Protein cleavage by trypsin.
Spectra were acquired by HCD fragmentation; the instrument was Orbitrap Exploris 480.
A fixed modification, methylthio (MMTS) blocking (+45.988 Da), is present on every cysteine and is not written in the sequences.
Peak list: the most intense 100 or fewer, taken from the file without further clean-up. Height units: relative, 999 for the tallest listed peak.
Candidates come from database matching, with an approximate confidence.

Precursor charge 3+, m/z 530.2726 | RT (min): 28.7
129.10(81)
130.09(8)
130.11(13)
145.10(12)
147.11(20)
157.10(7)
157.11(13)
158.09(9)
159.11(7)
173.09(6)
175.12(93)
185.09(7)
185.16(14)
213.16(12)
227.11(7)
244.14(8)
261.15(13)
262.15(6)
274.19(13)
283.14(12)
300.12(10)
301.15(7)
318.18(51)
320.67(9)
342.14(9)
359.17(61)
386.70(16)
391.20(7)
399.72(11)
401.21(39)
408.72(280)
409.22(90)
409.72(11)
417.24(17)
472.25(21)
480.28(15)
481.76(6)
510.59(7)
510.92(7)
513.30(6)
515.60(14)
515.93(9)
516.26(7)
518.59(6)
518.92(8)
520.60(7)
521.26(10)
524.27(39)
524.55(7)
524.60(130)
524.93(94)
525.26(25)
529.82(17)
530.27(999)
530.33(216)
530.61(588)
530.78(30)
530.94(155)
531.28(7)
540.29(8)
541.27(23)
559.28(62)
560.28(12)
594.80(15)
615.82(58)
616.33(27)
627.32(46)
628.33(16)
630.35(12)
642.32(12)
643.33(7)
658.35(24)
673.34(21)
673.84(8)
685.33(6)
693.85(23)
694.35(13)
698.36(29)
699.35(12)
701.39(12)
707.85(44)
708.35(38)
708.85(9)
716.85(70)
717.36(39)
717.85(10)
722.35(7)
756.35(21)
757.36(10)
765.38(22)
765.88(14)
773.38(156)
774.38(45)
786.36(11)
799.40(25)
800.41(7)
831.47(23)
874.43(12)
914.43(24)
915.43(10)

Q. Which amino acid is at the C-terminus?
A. Residue: arginine (R).

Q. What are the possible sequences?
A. RSDISVDTASRPER [99%]

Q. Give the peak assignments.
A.
m/z 530.27: prec 3+
m/z 530.61: prec 3+ M+1
m/z 408.72: y(7) 2+
m/z 773.38: b(7)
m/z 530.94: prec 3+ M+2
m/z 524.60: prec-NH3 3+
m/z 524.93: prec-NH3 3+ M+1
m/z 175.12: y(1)
m/z 409.22: y(7) 2+ M+1
m/z 716.85: y(13) 2+
m/z 559.28: b(5)
m/z 359.17: b(3)
m/z 615.82: y(11) 2+
m/z 627.32: y(5)-NH3
m/z 774.38: b(7) M+1
m/z 707.85: b(13) 2+
m/z 524.27: prec-H2O 3+
m/z 401.21: y(3)
m/z 717.36: y(13) 2+ M+1
m/z 708.35: b(13) 2+ M+1
m/z 698.36: y(6)-NH3
m/z 616.33: y(11) 2+ M+1
m/z 525.26: prec-NH3 3+ M+2
m/z 799.40: y(7)-NH3
m/z 914.43: y(8)-NH3
m/z 658.35: b(6)
m/z 541.27: b(5)-H2O
m/z 756.35: b(7)-NH3
m/z 673.34: y(12) 2+
m/z 472.25: b(4)
m/z 628.33: y(5)-NH3 M+1
m/z 594.80: b(11) 2+
m/z 157.11: y(1)-H2O
m/z 560.28: b(5) M+1
m/z 630.35: a(6)
m/z 145.10: int(TA-CO)
m/z 874.43: b(8)
m/z 409.72: y(7) 2+ M+2
m/z 399.72: y(7)-H2O 2+
m/z 717.85: y(13) 2+ M+2
m/z 915.43: y(8)-NH3 M+1
m/z 342.14: b(3)-NH3
m/z 320.67: b(6)-H2O 2+
m/z 158.09: y(1)-NH3
m/z 708.85: b(13) 2+ M+2
m/z 540.29: y(4)-NH3
m/z 244.14: b(2)
m/z 673.84: y(12) 2+ M+1
m/z 227.11: b(2)-NH3
m/z 531.28: a(5)
m/z 800.41: y(7)-NH3 M+1
m/z 173.09: int(TA)

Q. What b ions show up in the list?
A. b2, b3, b4, b5, b6, b7, b8, b11 and b13.

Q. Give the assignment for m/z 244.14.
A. The peak at m/z 244.14 is assigned to b(2), which represents the first 2 residues (RS), charge 1+.

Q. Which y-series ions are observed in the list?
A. y1, y3, y7, y11, y12 and y13.

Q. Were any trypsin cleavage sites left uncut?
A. 1, after R1.